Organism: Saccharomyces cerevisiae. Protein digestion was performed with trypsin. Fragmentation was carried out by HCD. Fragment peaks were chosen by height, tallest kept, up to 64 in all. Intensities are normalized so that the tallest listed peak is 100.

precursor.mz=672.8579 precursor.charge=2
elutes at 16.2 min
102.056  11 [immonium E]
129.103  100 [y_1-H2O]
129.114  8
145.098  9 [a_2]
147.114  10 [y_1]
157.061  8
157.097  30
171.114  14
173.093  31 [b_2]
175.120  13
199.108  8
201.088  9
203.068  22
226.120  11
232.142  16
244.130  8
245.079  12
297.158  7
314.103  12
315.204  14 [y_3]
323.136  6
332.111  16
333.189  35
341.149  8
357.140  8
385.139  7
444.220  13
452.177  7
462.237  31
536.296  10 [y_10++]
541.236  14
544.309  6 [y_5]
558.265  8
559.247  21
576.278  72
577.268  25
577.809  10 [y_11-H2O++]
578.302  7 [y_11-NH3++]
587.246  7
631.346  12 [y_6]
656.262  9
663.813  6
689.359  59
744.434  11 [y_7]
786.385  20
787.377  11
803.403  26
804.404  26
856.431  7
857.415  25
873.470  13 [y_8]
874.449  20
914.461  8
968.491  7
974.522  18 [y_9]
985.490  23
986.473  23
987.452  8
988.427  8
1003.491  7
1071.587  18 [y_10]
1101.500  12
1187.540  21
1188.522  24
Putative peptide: TATPTELSTQPAK
Estimated probability: 99%
Mods: none | Monoisotopic mass: 1343.6933 Da | Matched intensity: 26% | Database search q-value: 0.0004 | From protein: Mitochondrial import receptor subunit TOM70 (TOM70, P07213) | Position in protein: 230-242 | Protein's organism: Saccharomyces cerevisiae | Neutral mass: 1343.701 Da | Specificity: one end was not made by the enzyme | Residues the ladder does not order: T1-A2, T9-Q10, P11-A12